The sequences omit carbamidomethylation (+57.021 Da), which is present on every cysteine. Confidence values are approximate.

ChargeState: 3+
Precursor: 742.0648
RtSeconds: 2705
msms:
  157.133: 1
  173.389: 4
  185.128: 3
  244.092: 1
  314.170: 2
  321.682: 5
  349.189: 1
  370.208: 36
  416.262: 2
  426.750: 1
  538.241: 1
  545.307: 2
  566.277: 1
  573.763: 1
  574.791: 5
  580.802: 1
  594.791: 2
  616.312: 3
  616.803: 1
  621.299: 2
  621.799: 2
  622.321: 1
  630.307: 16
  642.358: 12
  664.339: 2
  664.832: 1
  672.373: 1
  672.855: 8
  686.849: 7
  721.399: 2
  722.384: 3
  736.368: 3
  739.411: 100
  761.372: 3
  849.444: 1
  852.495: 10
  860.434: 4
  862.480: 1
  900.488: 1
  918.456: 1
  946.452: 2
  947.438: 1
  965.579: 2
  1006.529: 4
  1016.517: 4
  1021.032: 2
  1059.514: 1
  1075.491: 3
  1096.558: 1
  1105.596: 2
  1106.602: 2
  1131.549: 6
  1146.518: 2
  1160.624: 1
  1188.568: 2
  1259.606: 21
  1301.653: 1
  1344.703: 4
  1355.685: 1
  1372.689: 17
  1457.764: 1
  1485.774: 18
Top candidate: LAEFYHVGVDQLLPPELAGR, confident
Molecular formula: C103H158N26O29; Error: +1.7 ppm; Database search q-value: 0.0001; Organism: Ferrimicrobium acidiphilum; Neutral mass: 2223.173 Da; Order not shown by the fragments: L1-A2, F4-V7, G8-V9, L17-R20
Fragment annotation: 416.262 (y4+) | 545.307 (y5+) | 642.358 (y6+) | 321.682 (y6++) | 739.411 (y7+) | 370.208 (y7++) | 852.495 (y8+) | 426.750 (y8++) | 965.579 (y9+) | 185.128 (b2+) | 314.170 (b3+) | 860.434 (b7+) | 1016.517 (b9+) | 1131.549 (b10+) | 566.277 (b10++) | 1259.606 (b11+) | 630.307 (b11++) | 1372.689 (b12+) | 686.849 (b12++) | 1485.774 (b13+) | 721.399 (y7-H2O+) | 722.384 (y7-NH3+) | 621.299 (b11-H2O++) | 621.799 (b11-NH3++) | 157.133 (a2+) | 1344.703 (a12+) | 244.092 (DQ internal)

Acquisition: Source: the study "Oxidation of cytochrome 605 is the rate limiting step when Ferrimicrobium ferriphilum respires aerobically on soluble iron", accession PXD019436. Sample origin: Ferrimicrobium acidiphilum DSM 19497. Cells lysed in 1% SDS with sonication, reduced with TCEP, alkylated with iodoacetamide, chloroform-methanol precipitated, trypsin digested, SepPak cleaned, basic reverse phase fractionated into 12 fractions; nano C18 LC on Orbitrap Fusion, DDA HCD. The sample: run type: fraction series; strain: DSM 19497; material: cells; fraction: basic reverse phase fraction 02. Proteins were digested with trypsin. Acquired on Orbitrap Fusion with HCD.